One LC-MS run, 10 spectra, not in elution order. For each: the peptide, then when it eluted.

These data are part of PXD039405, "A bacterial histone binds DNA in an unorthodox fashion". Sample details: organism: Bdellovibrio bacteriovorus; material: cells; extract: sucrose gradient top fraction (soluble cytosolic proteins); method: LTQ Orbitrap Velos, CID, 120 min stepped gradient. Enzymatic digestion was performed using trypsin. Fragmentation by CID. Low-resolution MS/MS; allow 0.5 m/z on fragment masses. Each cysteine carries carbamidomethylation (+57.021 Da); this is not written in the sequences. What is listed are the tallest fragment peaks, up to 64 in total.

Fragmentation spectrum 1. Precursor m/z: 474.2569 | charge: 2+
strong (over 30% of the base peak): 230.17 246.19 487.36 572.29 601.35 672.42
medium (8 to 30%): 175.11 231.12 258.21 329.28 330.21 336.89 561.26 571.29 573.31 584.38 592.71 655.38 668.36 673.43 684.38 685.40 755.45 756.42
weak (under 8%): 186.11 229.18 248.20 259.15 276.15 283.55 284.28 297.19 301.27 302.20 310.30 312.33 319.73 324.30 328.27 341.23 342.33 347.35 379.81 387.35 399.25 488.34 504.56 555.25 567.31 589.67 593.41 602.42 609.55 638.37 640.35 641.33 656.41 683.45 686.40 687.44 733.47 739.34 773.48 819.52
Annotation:
y1 175.11
y2 246.19
y4 487.36
y5 601.35
y6 672.42
y6^2 336.89
y7 819.52
b2 276.15
b3 347.35
b7 773.48
y2-NH3 229.18
y3-H2O 341.23
y5-NH3 584.38
y6-NH3 655.38
b2-H2O 258.21
b3-H2O 329.28
b3-NH3 330.21
b5-H2O 571.29
b5-NH3 572.29
b6-H2O 684.38
b6-NH3 685.40
b7-H2O 755.45
b7-NH3 756.42
a2 248.20
a5 561.26
y4+i 488.34
b5-NH3+i 573.31
y5+i 602.42
y6-NH3+i 656.41
y6+i 673.43
b6-NH3+i 686.40
Suggested sequence: QFANQLAR
Match confidence: 99%
Eluted at 49.6 min

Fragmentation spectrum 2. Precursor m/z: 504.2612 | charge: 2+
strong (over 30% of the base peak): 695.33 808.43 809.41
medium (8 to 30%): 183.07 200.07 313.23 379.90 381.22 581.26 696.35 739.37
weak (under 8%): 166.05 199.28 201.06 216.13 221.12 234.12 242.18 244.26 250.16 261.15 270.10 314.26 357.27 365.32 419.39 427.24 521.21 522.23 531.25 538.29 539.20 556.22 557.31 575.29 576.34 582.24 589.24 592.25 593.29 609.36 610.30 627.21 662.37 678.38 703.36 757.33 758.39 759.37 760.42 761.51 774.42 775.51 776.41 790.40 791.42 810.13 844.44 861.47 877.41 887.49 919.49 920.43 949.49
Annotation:
y2 234.12
y3 381.22
y5 581.26
y6 695.33
y7 808.43
b2 200.07
b3 313.23
b5 556.22
b6 627.21
b7 774.42
y8-NH3 919.49
b2-NH3 183.07
b5-NH3 539.20
b6-NH3 610.30
b7-NH3 757.33
b5+i 557.31
y5+i 582.24
y6+i 696.35
b7+i 775.51
y7+i 809.41
y8-NH3+i 920.43
Suggested sequence: AQLNEAFSK
Match confidence: 99%
Eluted at 55.1 min

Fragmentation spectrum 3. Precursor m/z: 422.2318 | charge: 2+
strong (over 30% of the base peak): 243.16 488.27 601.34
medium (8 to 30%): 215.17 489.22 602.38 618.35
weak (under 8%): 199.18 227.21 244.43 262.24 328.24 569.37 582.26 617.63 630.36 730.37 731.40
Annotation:
y2 262.24
y4 488.27
y5 601.34
y6 730.37
b2 243.16
b5 582.26
a2 215.17
a3 328.24
y4+i 489.22
y5+i 602.38
y6+i 731.40
Suggested sequence: IEIPESR
Match confidence: 99%
Eluted at 59.4 min

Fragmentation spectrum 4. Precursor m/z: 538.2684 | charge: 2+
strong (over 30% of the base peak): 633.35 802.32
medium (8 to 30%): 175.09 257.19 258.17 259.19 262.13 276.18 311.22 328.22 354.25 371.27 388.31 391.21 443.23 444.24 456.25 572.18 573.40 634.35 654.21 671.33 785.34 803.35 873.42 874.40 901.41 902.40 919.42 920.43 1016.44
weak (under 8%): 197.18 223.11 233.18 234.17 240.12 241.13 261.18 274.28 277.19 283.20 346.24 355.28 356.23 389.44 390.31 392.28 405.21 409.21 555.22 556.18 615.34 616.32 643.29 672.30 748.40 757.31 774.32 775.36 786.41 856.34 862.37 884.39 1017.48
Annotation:
y1 175.09
y2 274.28
y3 405.21
y5 633.35
y6 748.40
y7 862.37
y8 919.42
b3 328.22
b4 443.23
b5 572.18
b6 671.33
b7 802.32
b8 901.41
y2-NH3 257.19
y5-H2O 615.34
b2-NH3 197.18
b3-NH3 311.22
b5-NH3 555.22
b6-NH3 654.21
b7-NH3 785.34
b8-NH3 884.39
a6 643.29
a7 774.32
a8 873.42
b5-NH3+i 556.18
y5+i 634.35
b6+i 672.30
b7-NH3+i 786.41
b7+i 803.35
y8+i 920.43
Suggested sequence: RGNDEVMVR
Match confidence: 99%
Eluted at 32.8 min

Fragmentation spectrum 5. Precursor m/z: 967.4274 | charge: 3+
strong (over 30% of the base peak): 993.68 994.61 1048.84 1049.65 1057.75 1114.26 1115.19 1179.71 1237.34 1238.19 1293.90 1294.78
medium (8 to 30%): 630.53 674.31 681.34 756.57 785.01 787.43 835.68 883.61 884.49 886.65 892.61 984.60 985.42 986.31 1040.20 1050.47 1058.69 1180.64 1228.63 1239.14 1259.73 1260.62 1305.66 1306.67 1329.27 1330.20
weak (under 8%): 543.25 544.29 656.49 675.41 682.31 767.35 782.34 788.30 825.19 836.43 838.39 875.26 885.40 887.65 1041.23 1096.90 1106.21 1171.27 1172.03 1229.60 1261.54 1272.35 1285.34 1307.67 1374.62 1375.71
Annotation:
y5 544.29
y6 681.34
y7 782.34
y8 883.61
y9 984.60
y12 1259.73
y12^2 630.53
y13 1374.62
y14^2 756.57
y15^2 785.01
y16^2 835.68
y17^2 892.61
y19^2 993.68
y20^2 1057.75
y21^2 1114.26
y22^2 1179.71
y23^2 1237.34
y24^2 1293.90
y25^2 1329.27
y25^3 886.65
b6 543.25
b7 674.31
b8 787.43
b7-H2O 656.49
b7+i 675.41
y6+i 682.31
b8+i 788.30
y8+i 884.49
y9+i 985.42
y12+i 1260.62
y13+i 1375.71
Suggested sequence: DGAALDMLQAMNTGHDGSMTTTHANSPR
Match confidence: 99%
Eluted at 105.4 min

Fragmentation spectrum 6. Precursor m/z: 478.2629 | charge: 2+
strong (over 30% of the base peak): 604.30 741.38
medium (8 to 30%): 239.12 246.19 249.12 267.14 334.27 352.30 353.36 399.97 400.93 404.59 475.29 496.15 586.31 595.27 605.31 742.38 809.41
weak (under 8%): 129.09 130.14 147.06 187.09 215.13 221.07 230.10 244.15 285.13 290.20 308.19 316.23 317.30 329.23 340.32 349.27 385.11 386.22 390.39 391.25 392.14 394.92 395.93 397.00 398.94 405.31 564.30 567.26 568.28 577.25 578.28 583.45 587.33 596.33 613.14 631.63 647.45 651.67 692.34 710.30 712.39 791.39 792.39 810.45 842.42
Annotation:
y1 147.06
y2 246.19
y4 475.29
y5 604.30
y6 741.38
y7 842.42
b2 215.13
b3 352.30
b6 710.30
b7 809.41
y1-H2O 129.09
y1-NH3 130.14
y5-H2O 586.31
b3-H2O 334.27
b5-H2O 564.30
b6-H2O 692.34
b7-H2O 791.39
a2 187.09
y5+i 605.31
y6+i 742.38
b7+i 810.45
Suggested sequence: LTHETQVK
Match confidence: 99%
Eluted at 23.3 min

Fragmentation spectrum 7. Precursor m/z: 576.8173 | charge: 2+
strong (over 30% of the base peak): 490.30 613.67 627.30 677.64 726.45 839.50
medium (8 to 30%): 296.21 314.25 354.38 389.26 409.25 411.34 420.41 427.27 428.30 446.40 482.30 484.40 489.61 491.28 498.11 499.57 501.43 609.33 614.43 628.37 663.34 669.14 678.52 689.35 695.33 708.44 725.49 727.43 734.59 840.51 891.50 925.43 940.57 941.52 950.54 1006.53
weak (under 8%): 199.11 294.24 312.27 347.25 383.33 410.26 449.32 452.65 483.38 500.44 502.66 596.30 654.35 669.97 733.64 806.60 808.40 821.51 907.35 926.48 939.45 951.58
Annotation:
y3 389.26
y4 490.30
y5 627.30
y6 726.45
y7 839.50
y7^2 420.41
y8 940.57
b4 427.27
b6 663.34
b9 1006.53
y5-H2O 609.33
y6-H2O 708.44
y7-H2O 821.51
b3-H2O 296.21
b4-H2O 409.25
b3 or y5^2 314.25
y4+i 491.28
y5+i 628.37
y6+i 727.43
y7+i 840.51
y8+i 941.52
Suggested sequence: DPTLVHTLEK
Match confidence: 99%
Eluted at 65.1 min

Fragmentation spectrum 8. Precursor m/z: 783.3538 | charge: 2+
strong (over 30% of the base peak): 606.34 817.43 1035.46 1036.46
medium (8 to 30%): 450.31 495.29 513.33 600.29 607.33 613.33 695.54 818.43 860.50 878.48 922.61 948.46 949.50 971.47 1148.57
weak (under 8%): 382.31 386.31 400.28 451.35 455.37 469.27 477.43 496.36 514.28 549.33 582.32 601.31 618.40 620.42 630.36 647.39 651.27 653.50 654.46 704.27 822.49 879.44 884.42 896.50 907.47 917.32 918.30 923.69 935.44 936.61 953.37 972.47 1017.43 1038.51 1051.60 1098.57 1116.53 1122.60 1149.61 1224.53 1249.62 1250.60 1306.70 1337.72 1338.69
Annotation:
y3 450.31
y4 613.33
y6 817.43
y7 948.46
y8 1035.46
y9 1148.57
y10 1249.62
y11 1306.70
b7 618.40
b9 896.50
b10 953.37
b11 1116.53
y8-H2O 1017.43
y12-H2O^2 695.54
b5-H2O 400.28
b6-H2O 513.33
b7-H2O 600.29
b9-H2O 878.48
b10-H2O 935.44
b11-H2O 1098.57
b7-H2O+i 601.31
y6+i 818.43
b9-H2O+i 879.44
b10-H2O+i 936.61
y7+i 949.50
y8+i 1036.46
y9+i 1149.61
y10+i 1250.60
Suggested sequence: TGTGTISMFGYQM[+15.9949]R
Match confidence: 99%
Eluted at 99.3 min

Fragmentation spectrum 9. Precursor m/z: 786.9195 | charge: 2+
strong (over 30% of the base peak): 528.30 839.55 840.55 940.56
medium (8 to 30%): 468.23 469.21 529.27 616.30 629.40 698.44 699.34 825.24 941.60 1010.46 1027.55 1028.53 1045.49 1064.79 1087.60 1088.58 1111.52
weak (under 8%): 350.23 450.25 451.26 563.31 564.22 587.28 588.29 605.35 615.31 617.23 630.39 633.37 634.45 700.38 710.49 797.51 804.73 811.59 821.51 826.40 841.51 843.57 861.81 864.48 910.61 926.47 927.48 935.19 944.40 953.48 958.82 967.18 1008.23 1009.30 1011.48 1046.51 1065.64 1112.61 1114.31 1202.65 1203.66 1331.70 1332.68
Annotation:
y5 528.30
y6 629.40
y8 839.55
y9 940.56
y10 1087.60
y11 1202.65
y12 1331.70
b5 633.37
b8 944.40
b9 1045.49
y8-H2O 821.51
b4-H2O 468.23
b4-NH3 469.21
b5-H2O 615.31
b5-NH3 616.30
b8-H2O 926.47
b9-H2O 1027.55
a5 605.35
y5+i 529.27
b5-NH3+i 617.23
y6+i 630.39
y8+i 840.55
y9+i 941.60
b9+i 1046.51
y10+i 1088.58
y11+i 1203.66
y12+i 1332.68
Suggested sequence: QLEDFTPLTPGQVK
Match confidence: 99%
Eluted at 108.8 min

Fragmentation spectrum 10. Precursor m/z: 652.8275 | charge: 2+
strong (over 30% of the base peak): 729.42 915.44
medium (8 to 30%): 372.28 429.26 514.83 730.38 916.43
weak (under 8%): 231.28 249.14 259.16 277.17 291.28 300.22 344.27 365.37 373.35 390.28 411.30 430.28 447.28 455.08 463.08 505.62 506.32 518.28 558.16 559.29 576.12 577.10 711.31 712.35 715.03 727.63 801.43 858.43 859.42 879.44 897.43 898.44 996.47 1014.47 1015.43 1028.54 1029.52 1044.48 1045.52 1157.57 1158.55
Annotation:
y3 291.28
y5 518.28
y7 729.42
y7^2 365.37
y8 858.43
y9 915.44
y10 1028.54
y10^2 514.83
b2 277.17
b4 447.28
b9 1014.47
b2-H2O 259.16
b4-H2O 429.26
b5-H2O 558.16
b9-H2O 996.47
a2 249.14
y4-H2O or b3-H2O 372.28
b4-H2O+i 430.28
y7+i 730.38
y8+i 859.42
y9+i 916.43
b9+i 1015.43
y10+i 1029.52
Suggested sequence: EFIGEPNQVGSK
Match confidence: 99%
Eluted at 70.0 min